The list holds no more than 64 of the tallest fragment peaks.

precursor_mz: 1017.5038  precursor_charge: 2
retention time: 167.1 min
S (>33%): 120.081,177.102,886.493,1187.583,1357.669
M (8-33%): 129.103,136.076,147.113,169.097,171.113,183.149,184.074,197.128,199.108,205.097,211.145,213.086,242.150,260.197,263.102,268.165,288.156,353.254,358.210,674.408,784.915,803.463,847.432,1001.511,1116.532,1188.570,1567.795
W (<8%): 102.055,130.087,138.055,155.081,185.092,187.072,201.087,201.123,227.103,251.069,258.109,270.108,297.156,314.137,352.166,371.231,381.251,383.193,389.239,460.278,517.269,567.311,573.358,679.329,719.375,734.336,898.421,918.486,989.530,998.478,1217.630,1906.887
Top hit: GFFDPLGLADDPDTLAELK
Posterior probability: 99%
Runners-up: nothing close
Molecular formula: C93H140N20O31 | Calculated monoisotopic mass: 2032.9993 Da | Mass error: -3.1 ppm | Matched intensity: 70% | Bonds covered: 15 of 18 | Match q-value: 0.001 | Source protein: Chlorophyll a-b binding protein, chloroplastic (D9Q98_002614, A0A9D4YZI8) | Taxon: Chlorella vulgaris | Order not shown by the fragments: G1-F2, P5-L6, P12-D13
Marked peaks:
m/z 120.081: F immonium
m/z 886.493: y8
m/z 177.102: a2
m/z 1187.583: y11
m/z 1357.669: y13
m/z 211.145: int. PL
m/z 183.149: int. PL-28
m/z 129.103: y1-18
m/z 268.165: int. PLG
m/z 1001.511: y9
m/z 260.197: y2
m/z 1116.532: y10
m/z 147.113: y1
m/z 205.097: b2
m/z 674.408: y6
m/z 1567.795: y15
m/z 171.113: int. LG
m/z 847.432: b8
m/z 242.150: int. GLA
m/z 263.102: int. FD
m/z 213.086: int. DP
m/z 185.092: int. DP-28
m/z 383.193: int. DPLG
m/z 352.166: b3
m/z 460.278: y4
m/z 381.251: int. PLGL
m/z 567.311: int. PLGLAD
m/z 314.137: int. PDT
m/z 102.055: E immonium
m/z 734.336: b7
m/z 918.486: b9
m/z 573.358: y5
m/z 371.231: y3-18
m/z 389.239: y3
m/z 201.087: int. AE
m/z 187.072: int. AD
m/z 130.087: y1-17

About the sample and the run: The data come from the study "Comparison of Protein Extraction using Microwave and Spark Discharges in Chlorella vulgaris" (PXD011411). In terms of species, the sample is from Chlorella vulgaris. Pellets bead-homogenised in TRIS/NaCl/TCEP buffer with CHAPS rinse; acetone precipitation, TCEP reduction, iodoacetamide alkylation, trypsin digestion, C18 stage-tip desalting; nano-LC reversed-phase C18 245 min gradient on Q Exactive, DDA Top10 HCD, label-free. Recorded for this sample: material: whole cells; treatment: spark discharge; extract: pellet; time: directly processed. The protein sample was treated with trypsin for digestion. The peptide ions were fragmented by HCD; the mass spectrometer was Q Exactive.